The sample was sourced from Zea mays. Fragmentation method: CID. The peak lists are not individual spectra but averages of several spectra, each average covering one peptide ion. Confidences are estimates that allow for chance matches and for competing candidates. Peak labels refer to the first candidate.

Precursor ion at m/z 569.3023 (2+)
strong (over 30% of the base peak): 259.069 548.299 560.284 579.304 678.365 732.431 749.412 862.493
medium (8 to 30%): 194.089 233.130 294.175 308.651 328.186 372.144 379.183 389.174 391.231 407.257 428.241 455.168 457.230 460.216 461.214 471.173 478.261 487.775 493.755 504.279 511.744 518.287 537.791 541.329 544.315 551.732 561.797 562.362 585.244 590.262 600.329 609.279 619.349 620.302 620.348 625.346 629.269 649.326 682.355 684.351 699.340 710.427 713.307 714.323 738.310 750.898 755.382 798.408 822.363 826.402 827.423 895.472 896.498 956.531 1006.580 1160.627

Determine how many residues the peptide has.
Length: 10 residues.

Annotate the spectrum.
294.175 -> y_2 +FK, 407.257 -> y_3 +I, 579.304 -> y_5 +GD, 678.365 -> y_6 +V, 749.412 -> y_7 +A, 862.493 -> y_8 +L, 389.174 -> b_3 +QM(+15.99)L, 460.216 -> b_4 +A, 504.279 -> y_4-18, 259.069 -> b_2-17, 372.144 -> b_3-17, 713.307 -> b_7-18, 714.323 -> b_7-17, 826.402 -> b_8-18, 560.284 -> prec-18^2

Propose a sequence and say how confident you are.
- QM(+15.99)LAVGDIFK (99%)

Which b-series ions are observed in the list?
b3 and b4.

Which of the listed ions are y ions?
y2, y3, y5, y6, y7 and y8.

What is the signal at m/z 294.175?
The peak at m/z 294.175 is the ion y_2, which here means the last 2 residues (FK), charge 1+.